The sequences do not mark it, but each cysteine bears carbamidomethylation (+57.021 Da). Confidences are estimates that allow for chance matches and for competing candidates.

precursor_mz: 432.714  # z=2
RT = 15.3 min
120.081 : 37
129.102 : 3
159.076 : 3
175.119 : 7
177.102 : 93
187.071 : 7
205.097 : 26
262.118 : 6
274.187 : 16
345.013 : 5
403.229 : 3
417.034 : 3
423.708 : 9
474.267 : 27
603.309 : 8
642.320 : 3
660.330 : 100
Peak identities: 120.081 [F immonium], 159.076 [int. GE-28], 175.119 [y1], 177.102 [a2], 187.071 [int. GE], 205.097 [b2], 262.118 [b3], 274.187 [y2], 403.229 [y3], 423.708 [parent-18^2+], 474.267 [y4], 603.309 [y5], 642.320 [y6-18], 660.330 [y6]
Rank 1: GFGEAEVR
Reliability: 99%
Modifications: none
Intensity explained: 97%
Stretches of unproven order: G1-F2

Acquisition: The protein sample was treated with trypsin for digestion. Instrument of acquisition: Orbitrap Astral.